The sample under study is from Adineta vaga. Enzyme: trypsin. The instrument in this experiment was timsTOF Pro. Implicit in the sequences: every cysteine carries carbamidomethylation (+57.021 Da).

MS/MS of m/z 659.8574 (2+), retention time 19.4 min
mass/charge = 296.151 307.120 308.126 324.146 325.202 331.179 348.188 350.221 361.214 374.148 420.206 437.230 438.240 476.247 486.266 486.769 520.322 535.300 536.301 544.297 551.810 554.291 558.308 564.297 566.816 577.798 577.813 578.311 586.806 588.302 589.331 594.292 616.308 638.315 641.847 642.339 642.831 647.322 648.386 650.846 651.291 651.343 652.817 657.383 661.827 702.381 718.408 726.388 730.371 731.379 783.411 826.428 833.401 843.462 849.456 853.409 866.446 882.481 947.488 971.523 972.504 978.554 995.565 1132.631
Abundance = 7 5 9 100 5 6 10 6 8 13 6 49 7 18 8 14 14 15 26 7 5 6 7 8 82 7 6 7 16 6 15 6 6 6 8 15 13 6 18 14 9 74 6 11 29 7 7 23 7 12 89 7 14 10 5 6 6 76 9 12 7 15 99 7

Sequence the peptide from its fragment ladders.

A neutral mass of 1317.700 Da follows from the precursor at m/z 659.8574 with charge 2+.

y fragments, read from the C-terminus, starting with one water and one proton (19.018):
y? 348.188: +329.170 = a stretch of undetermined residues
y? 476.247: +128.059 = Q
y? 589.331: +113.084 = L/I
y? 726.388: +137.057 = H
y? 783.411: +57.023 = G
y? 882.481: +99.070 = V
y? 995.565: +113.084 = L/I
y? 1132.631: +137.066 = H
What is left from the last y ion to MH+: 186.08 = W

The b series goes from the N-terminus, and its starting value is a proton (1.007):
b2 324.146: +323.139 = a gap that may be H + W (this step gives no order)
b3 437.230: +113.084 = L/I
b4 536.301: +99.071 = V
b? 843.462: +307.161 = a stretch of undetermined residues
b? 971.523: +128.061 = Q
From the final b ion to the full peptide (MH+, water subtracted): 329.17 = a stretch of undetermined residues

That gives WHLVGHLQ<329.170>; these steps do not settle the rest. L stands for leucine or isoleucine, which have the same mass.

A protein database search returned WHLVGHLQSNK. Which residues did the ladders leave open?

Gap 329.170 -> SNK (329.170)
Its calculated mass is 1317.694 Da, and the precursor gives 1317.700.

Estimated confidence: 99%
Explained peaks: 296.151 a2 | 324.146 b2 | 348.188 y3 | 350.221 int. HLV | 437.230 b3 | 476.247 y4 | 486.266 b8 2+ | 536.301 b4 | 558.308 y10-NH3 2+ | 566.816 y10 2+ | 577.798 b10-H2O 2+ | 586.806 b10 2+ | 589.331 y5 | 650.846 p-H2O 2+ | 651.343 p-NH3 2+ | 726.388 y6 | 783.411 y7 | 843.462 b7 | 882.481 y8 | 971.523 b8 | 995.565 y9 | 1132.631 y10